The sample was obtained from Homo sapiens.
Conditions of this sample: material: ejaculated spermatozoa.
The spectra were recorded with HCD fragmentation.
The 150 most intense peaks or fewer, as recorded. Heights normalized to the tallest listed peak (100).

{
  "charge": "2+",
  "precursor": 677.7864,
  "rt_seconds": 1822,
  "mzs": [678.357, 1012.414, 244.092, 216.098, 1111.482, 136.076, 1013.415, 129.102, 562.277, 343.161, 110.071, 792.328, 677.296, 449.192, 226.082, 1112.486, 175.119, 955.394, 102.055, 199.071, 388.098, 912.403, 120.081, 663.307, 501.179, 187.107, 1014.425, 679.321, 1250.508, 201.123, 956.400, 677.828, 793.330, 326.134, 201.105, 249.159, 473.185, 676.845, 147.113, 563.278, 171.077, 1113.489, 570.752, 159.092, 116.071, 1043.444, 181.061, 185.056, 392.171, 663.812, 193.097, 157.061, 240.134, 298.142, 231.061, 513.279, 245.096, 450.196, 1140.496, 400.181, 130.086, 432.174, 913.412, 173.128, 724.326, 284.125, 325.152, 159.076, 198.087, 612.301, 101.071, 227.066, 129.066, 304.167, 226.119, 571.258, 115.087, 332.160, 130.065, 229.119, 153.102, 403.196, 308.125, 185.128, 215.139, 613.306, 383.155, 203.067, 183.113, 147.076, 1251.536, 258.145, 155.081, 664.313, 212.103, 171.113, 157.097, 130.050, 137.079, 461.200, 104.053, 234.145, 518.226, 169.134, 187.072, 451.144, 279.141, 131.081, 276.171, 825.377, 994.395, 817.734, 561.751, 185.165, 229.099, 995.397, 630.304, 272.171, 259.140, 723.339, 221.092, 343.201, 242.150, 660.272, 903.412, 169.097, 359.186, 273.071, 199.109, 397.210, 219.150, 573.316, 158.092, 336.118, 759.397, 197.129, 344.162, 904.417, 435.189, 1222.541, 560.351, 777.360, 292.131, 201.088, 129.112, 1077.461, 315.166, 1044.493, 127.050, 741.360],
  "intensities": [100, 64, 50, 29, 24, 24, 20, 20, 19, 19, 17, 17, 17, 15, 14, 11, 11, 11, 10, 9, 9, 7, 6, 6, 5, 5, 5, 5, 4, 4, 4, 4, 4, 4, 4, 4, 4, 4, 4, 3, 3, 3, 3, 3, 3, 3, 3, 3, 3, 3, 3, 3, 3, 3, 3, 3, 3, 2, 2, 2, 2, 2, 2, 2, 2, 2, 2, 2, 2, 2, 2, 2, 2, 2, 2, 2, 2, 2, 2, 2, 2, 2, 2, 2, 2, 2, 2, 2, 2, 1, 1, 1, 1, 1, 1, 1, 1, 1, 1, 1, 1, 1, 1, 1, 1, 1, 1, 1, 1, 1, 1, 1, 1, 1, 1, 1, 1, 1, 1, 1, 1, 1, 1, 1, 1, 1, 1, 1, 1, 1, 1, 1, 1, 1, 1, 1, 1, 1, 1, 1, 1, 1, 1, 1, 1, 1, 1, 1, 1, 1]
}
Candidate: NEVGYDDIGGC(cam)R (very high)
Modified residues: carbamidomethylation on C11; Molecular formula: C54H83N17O22S; Calculated mass: 1353.5619 Da; Precursor error: -2.7 ppm; Share of listed intensity explained: 55%; Bonds covered: 8 of 11; From protein: Transitional endoplasmic reticulum ATPase (VCP, P55072); Position in protein: 199-210; Organism: Homo sapiens; Stretches of unproven order: N1-E2, G10-C11
Annotated peaks: 102.06: imm. E; 129.10: int. VG-CO; 129.11: imm. R; 136.08: imm. Y; 137.08: imm. Y+i; 157.10: int. VG; 158.09: y1-NH3; 171.11: int. IG; 175.12: y1; 193.10: int. GY-CO; 201.12: int. EV-CO; 203.07: int. DD-CO; 216.10: a2; 221.09: int. GY; 226.08: b2-H2O; 227.07: b2-NH3; 229.12: int. EV; 231.06: int. DD; 244.09: b2; 245.10: b2+i; 315.17: a3; 325.15: b3-H2O; 326.13: b3-NH3; 336.12: int. GYD; 343.16: b3; 344.16: b3+i; 383.16: b4-NH3; 392.17: y3; 400.18: b4; 435.19: int. VGYD; 449.19: y4; 450.20: y4+i; 451.14: int. GYDD; 562.28: y5; 563.28: y5+i; 792.33: y7; 793.33: y7+i; 955.39: y8; 956.40: y8+i; 994.40: y9-H2O; 995.40: y9-H2O+i; 1012.41: y9; 1013.42: y9+i; 1014.43: y9+2i; 1111.48: y10; 1112.49: y10+i; 1113.49: y10+2i